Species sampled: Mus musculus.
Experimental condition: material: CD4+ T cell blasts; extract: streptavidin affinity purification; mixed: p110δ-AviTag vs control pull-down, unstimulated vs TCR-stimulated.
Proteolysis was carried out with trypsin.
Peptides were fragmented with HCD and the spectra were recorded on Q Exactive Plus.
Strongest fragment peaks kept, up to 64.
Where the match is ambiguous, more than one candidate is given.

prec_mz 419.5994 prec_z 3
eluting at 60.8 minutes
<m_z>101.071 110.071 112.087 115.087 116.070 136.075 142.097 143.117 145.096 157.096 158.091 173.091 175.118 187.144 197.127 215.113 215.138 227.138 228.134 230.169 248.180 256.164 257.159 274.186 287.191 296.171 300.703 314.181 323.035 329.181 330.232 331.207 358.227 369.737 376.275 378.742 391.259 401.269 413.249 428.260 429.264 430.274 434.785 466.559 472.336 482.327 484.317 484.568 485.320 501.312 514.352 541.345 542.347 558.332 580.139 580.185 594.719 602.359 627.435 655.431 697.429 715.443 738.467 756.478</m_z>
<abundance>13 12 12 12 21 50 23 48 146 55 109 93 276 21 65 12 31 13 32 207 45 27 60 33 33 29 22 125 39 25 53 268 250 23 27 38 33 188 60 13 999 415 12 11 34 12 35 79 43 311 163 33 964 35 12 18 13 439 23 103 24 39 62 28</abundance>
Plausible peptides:
  (+229.16)-GAALITAVGVR (0.99)
Precursor error: -4.1 ppm | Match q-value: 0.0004 | Species: Mus musculus | Residues whose order the peaks leave open: none
Ions assigned: 112.087: immonium R-NH3, 145.096: int TA-CO, 157.096: int VG, 158.091: y1-NH3+, 173.091: int TA, 175.118: y1+, 187.144: int IT-CO, 197.127: int IT-H2O, 215.138: int IT, 228.134: int AVG, 230.169: intact tag, 256.164: int AAL, 257.159: y2-NH3+, 274.186: y2+, 287.191: b1+, 314.181: y3-NH3+, 329.181: int TAVG, 330.232: a2+, 331.207: y3+, 358.227: b2+, 401.269: a3+, 413.249: y4-NH3+, 429.264: b3+, 430.274: y4+, 501.312: y5+, 514.352: a4+, 542.347: b4+, 602.359: y6+, 627.435: a5+, 655.431: b5+, 697.429: y7-H2O+, 715.443: y7+, 738.467: b6-H2O+, 756.478: b6+